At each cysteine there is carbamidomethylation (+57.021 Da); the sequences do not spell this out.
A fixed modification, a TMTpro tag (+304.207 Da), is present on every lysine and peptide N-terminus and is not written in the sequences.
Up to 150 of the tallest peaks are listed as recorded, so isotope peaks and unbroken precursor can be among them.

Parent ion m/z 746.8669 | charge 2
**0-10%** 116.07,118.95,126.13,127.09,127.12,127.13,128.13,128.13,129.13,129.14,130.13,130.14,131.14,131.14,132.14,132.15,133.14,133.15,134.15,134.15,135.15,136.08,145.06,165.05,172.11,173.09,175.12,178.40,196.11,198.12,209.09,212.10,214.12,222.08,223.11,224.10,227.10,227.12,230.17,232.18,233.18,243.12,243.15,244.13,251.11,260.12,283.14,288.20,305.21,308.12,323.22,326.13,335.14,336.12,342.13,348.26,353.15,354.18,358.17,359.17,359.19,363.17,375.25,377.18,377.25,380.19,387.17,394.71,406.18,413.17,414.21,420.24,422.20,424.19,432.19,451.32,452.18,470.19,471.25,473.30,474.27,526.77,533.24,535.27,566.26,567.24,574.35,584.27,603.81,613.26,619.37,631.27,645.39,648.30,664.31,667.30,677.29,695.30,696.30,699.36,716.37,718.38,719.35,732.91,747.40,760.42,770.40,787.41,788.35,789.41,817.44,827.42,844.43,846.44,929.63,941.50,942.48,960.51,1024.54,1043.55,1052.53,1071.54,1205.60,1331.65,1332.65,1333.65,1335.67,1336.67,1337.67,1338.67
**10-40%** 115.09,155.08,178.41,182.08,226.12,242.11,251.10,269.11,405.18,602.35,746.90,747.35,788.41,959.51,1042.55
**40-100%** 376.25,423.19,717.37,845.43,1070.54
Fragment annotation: reporter ion (126.13), internal-GP-CO (127.09), reporter ion (127.12), reporter ion (127.13), reporter ion (128.13), reporter ion (128.13), reporter ion (129.13), reporter ion (129.14), reporter ion (130.13), reporter ion (130.14), reporter ion (131.14), reporter ion (131.14), reporter ion (132.14), reporter ion (132.15), reporter ion (133.14), reporter ion (133.15), reporter ion (134.15), reporter ion (134.15), reporter ion (135.15), imm(Y) (136.08), internal-GS (145.06), internal-GP (155.08), y1 (182.08), internal-PQ-CO (198.12), internal-PE-H2O (209.09), internal-PGS-H2O (224.10), internal-PQ (226.12), internal-PE (227.10), internal-PQ 13C (227.12), internal-PGS (242.11), internal-PGS 13C (243.12), y2-H2O (251.10), y2 (269.11), internal-GPQ (283.14), whole tag (305.21), y3-H2O (308.12), y3 (326.13), internal-PED (342.13), a1 (348.26), internal-AGPQ (354.18), b1 (376.25), b1 13C (377.25), internal-GPQP (380.19), y4-H2O (405.18), y4-H2O 13C (406.18), internal-PEDA (413.17), y4 (423.19), y4 13C (424.19), internal-PEDAG (470.19), b2 (473.30), y5-H2O (533.24), internal-PEDAGP (567.24), a3 (574.35), b3 (602.35), y6-NH3 (631.27), y6 (648.30), b4-H2O (699.36), b4 (717.37), b4 13C (718.38), a5 (760.42), b5-H2O (770.40), b5 (788.41), b5 13C (789.41), a6 (817.44), b6-H2O (827.42), b6 (845.43), b6 13C (846.44), b7 (942.48), a8 (1042.55), a8 13C (1043.55), b8-H2O (1052.53), b8 (1070.54), b8 13C (1071.54)
Match: APEDAGPQPGSY
Estimated probability: 99%
Chemical formula: C59[13C]7H98N14[15N]2O23
Calculated monoisotopic mass: 1491.7166 Da
Error: +1.8 ppm
Cleavages seen: 11 of 11
From protein: Heme-binding protein 2 (HEBP2, Q9Y5Z4)
Residues: 27-38
Organism: Homo sapiens
Measured neutral mass: 1491.719 Da
Termini: one end was not made by the enzyme
Order not shown by the fragments: none

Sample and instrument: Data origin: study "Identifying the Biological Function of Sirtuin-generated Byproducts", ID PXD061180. This one is from Homo sapiens. The sample: strain: HCT116; material: cell lysate; extract: soluble fraction after 48-58 °C heat gradient; multiplexed treatments: water control, O-acetyl-ADP-ribose, ADP-ribose, nicotinamide, NAD, AMP (1 mM each). Protease for the digest: trypsin. Data were collected with HCD fragmentation on Orbitrap Fusion Lumos.